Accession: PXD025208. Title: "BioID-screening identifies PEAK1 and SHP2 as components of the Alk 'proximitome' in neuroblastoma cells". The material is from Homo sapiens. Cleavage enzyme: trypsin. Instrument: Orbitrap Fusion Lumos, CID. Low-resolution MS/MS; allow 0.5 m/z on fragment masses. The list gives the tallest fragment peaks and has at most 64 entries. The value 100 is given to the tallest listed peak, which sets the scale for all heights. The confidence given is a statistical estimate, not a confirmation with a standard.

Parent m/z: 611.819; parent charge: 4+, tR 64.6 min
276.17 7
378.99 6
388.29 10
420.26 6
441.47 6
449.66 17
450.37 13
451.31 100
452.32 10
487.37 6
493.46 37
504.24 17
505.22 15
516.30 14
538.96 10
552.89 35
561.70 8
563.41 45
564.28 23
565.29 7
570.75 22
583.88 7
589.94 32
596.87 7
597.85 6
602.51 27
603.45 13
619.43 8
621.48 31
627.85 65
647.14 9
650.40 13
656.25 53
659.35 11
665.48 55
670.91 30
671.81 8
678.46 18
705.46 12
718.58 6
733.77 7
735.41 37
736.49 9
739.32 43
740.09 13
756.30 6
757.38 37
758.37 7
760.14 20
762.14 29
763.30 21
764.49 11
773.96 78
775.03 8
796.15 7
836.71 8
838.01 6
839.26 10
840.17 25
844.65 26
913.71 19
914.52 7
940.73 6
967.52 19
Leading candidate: (tmtpro)-MGYTPLHVGC(mmts)HYGNIK(tmtpro) [99%]
Modifications: a TMTpro tag on the N-terminus, methylthio (MMTS) blocking on C10 and a TMTpro tag on K16
Elemental formula: C97[13C]14H172N24[15N]4O27S3
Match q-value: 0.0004
Organism: Homo sapiens
Peak identities:
- y1, 451.31
- y1 M+1, 452.32
- y10+++ or b2, 493.46
- b7++, 552.89
- y12+++, 563.41
- b12+++, 570.75
- b13+++, 589.94
- b8++, 602.51
- y8++, 621.48
- b14+++, 627.85
- b3, 656.25
- b15+++, 665.48
- y9++, 670.91
- y3, 678.46
- b10++, 705.46
- y4, 735.41
- y4 M+1, 736.49
- y10++, 739.32
- b4, 757.38
- b4 M+1, 758.37
- b11++, 773.96
- y11++, 796.15
- y12++, 844.65
- b6, 967.52